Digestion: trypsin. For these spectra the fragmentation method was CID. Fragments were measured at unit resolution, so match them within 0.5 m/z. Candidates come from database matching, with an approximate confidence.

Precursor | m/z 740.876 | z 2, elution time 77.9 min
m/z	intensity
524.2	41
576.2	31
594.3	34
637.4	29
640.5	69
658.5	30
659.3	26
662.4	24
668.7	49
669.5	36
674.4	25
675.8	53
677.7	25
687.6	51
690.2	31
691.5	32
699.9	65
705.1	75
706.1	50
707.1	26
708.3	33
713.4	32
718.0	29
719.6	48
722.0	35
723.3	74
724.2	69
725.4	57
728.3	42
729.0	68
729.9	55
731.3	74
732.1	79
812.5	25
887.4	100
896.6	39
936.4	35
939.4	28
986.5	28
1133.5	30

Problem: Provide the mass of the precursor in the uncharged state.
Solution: (m/z − 1.00728) × 2 = 1479.737 Da.

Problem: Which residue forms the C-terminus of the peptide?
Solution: Residue: arginine (R).

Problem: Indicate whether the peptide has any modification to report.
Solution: None to report.

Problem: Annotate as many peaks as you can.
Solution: {"y4": 524.2, "y5 +L": 637.4, "y7 +YS": 887.4, "y8 +V": 986.5, "y9 +F": 1133.5, "b5": 594.3, "b5-H2O": 576.2, "b8-H2O": 939.4, "parent-H2O++": 732.1}

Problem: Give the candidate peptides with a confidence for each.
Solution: SLFFVYSLDYAR
Confidence in the match: 99%
Runners-up: none in contention

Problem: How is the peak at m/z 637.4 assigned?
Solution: The signal at m/z 637.4 is annotated y5: the last 5 residues (LDYAR), charge 1+.

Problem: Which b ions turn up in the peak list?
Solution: b5.

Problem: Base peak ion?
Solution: Peak at m/z 887.4, assigned y7: the last 7 residues (YSLDYAR), charge 1+.

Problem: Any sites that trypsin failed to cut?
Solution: Count: 0.